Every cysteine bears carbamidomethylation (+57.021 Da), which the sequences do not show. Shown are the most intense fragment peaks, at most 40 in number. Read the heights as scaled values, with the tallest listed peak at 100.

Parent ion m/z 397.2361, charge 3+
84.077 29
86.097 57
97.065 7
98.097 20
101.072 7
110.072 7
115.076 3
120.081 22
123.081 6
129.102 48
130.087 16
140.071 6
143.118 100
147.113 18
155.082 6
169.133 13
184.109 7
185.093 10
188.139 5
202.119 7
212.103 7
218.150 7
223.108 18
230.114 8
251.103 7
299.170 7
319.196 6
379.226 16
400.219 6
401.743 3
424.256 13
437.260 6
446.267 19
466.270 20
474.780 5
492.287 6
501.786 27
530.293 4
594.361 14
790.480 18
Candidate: unknown
Neutral mass: 1188.686 Da

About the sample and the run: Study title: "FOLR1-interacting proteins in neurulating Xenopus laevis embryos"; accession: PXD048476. The sample analysed here came from Xenopus laevis. Digest: trypsin. Instrument | Q Exactive.